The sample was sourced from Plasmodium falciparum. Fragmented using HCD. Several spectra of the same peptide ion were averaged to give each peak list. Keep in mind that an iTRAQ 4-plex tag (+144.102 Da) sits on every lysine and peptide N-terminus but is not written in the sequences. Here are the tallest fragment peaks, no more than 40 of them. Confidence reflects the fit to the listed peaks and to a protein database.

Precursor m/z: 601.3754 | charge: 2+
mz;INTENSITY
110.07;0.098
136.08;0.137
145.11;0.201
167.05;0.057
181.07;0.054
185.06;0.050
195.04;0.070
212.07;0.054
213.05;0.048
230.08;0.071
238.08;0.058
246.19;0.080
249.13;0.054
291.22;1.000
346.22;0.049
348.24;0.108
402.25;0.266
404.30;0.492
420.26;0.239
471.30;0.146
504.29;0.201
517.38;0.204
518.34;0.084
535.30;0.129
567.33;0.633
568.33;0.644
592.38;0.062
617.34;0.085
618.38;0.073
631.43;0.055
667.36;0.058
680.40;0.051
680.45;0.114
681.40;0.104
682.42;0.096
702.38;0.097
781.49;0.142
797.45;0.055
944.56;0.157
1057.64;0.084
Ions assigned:
ion	m/z
imm Y	136.08
cleaved tag	145.11
y1	291.22
y2	404.30
b3-H2O	504.29
y3	517.38
precursor-H2O++	592.38
b4-H2O	667.36
y4	680.45
y5	781.49
y6	944.56
Putative peptide: IYTYILK
Confidence: 99%
Modifications: only the fixed ones | Elemental formula: C54[13C]6H96N10[15N]2O13 | Calculated monoisotopic mass: 1200.7362 Da | Explained intensity: 43% | Cleavages seen: 6 of 6 | Residues whose order the peaks leave open: none